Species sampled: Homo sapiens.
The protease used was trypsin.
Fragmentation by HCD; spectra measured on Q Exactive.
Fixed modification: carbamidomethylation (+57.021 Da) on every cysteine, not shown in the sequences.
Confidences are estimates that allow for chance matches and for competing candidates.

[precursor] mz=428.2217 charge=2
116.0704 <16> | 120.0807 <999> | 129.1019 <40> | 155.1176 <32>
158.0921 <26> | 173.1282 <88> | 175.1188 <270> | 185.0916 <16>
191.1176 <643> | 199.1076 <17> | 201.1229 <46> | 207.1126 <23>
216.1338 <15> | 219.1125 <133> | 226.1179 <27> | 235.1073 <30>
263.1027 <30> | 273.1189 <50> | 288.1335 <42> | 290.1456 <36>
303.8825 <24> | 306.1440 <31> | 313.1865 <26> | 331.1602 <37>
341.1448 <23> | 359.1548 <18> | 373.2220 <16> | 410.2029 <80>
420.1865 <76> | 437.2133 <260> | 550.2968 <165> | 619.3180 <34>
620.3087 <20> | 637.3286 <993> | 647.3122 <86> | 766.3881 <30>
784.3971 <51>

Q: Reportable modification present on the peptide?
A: No.

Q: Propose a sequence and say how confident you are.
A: AFSLFDR
Reliability: confident

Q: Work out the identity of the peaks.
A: {"120.0807": "Imm-F", "158.0921": "y1-17", "173.1282": "int SL-28", "175.1188": "y1", "191.1176": "a2", "201.1229": "int SL", "207.1126": "int FS-28", "219.1125": "b2", "235.1073": "int FS", "263.1027": "int FD", "273.1189": "y2-17", "288.1335": "b3-18", "290.1456": "y2", "306.1440": "b3", "420.1865": "y3-17", "437.2133": "y3", "550.2968": "y4", "619.3180": "y5-18", "620.3087": "y5-17", "637.3286": "y5", "766.3881": "y6-18", "784.3971": "y6"}

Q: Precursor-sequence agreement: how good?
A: The m/z calculates to 428.2216, so the error is +0.2 ppm.

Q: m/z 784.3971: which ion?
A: m/z 784.3971 is y6: the last 6 residues (FSLFDR), charge 1+.

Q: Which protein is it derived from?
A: Myosin light chain 4 (MYL4, P12829), residues 59 to 65.